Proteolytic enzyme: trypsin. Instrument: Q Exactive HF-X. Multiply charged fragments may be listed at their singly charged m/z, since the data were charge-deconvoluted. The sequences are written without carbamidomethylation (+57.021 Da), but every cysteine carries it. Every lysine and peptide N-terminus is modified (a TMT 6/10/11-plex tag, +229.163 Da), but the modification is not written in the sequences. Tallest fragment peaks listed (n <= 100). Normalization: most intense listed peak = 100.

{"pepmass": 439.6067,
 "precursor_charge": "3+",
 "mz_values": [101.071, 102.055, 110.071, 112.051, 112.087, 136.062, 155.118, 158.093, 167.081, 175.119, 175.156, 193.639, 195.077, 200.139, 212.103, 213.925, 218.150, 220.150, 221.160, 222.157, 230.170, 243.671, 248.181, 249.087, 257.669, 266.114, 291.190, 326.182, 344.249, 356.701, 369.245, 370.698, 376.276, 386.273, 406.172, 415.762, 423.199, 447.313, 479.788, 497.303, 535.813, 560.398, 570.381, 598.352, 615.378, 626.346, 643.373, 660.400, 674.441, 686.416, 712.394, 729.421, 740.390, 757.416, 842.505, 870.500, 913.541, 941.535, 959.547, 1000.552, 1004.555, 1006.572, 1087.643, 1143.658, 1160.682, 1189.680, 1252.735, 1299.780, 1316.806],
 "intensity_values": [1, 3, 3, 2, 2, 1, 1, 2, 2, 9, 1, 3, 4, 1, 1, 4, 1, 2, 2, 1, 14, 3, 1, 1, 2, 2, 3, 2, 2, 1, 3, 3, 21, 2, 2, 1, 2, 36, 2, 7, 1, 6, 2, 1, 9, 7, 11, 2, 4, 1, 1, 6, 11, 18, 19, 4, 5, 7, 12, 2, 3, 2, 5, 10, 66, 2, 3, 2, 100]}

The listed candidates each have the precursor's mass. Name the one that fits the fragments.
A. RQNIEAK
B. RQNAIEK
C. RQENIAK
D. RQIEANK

C (RQENIAK). Matching the b and y ions to the spectrum gives 7 for A, 5 for B, 11 for C and 5 for D.

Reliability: 99%
Interpreted peaks: 101.071 immonium Q; 102.055 immonium E; 112.087 immonium R-NH3; 193.639 b1++; 230.170 intact tag; 257.669 b2++; 370.698 b4-NH3++; 376.276 y1; 386.273 b1; 447.313 y2; 497.303 b2-NH3; 560.398 y3; 615.378 a3; 626.346 b3-NH3; 643.373 b3; 674.441 y4; 729.421 a4; 740.390 b4-NH3; 757.416 b4; 842.505 a5; 870.500 b5; 913.541 a6; 941.535 b6; 1316.806 precursor